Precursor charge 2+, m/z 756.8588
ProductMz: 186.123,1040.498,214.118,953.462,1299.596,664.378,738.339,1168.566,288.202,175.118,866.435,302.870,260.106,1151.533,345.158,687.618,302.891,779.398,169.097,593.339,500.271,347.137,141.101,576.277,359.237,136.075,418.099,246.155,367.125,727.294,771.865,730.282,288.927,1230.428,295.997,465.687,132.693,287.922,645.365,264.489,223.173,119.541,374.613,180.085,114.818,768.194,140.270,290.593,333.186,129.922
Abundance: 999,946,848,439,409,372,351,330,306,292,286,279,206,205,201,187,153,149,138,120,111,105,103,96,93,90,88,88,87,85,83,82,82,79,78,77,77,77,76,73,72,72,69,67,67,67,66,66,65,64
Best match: NVMQSSSDAAYLAR (0.99)
Mods: none
Formula: C62H101N19O23S
Bond coverage: 11 of 13
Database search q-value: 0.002
From protein: 3-ketoacyl-CoA thiolase, mitochondrial (Acaa2, Q8BWT1)
Protein positions: 58-71
Protein's organism: Mus musculus
Cleavage: one end was not made by the enzyme
Annotation:
- imm Y, 136.075
- y(1), 175.118
- a(2), 186.123
- b(2), 214.118
- y(2), 246.155
- int. MQ, 260.106
- b(3), 345.158
- int. MQS, 347.137
- y(3), 359.237
- y(5), 593.339
- y(6), 664.378
- y(7), 779.398
- y(8), 866.435
- y(9), 953.462
- y(10), 1040.498
- y(11)-NH3, 1151.533
- y(12), 1299.596

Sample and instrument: The biological source of the sample is Mus musculus. Conditions of this sample: genotype: wild type; treatment: anti-DBT antibody pull-down. Digestion enzyme: trypsin. Data were collected with HCD fragmentation on Q Exactive.